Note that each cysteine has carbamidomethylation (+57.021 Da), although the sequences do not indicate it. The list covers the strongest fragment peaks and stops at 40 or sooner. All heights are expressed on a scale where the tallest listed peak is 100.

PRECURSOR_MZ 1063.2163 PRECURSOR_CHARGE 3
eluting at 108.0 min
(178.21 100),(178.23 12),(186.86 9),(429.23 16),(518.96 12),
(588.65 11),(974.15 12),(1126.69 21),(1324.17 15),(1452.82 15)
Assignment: VDTILEFSQNMNTK(+114.04)YYGLQILENVIK [60%]
Ions assigned:
429.23  b4
1126.69  y10
1452.82  y12

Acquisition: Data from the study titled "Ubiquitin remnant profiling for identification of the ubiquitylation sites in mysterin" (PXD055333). The specimen is from Homo sapiens. The study maps ubiquitylation sites in the ubiquitin ligase mysterin by ubiquitin remnant (K-ε-GG) profiling. HEK293T cells transiently expressed FLAG-tagged wild-type mysterin or its RING finger, RZ finger, ATPase, or combined mutants, or an empty mock control, each in duplicate. Conditions of this sample: strain: HEK293T; material: cells; genotype: mysterin RING finger mutant (H4014N) overexpression; extract: K-ε-GG ubiquitin remnant peptide enrichment. Proteins were proteolysed with trypsin. The measurements used Orbitrap Fusion Lumos as the mass spectrometer and HCD for fragmentation.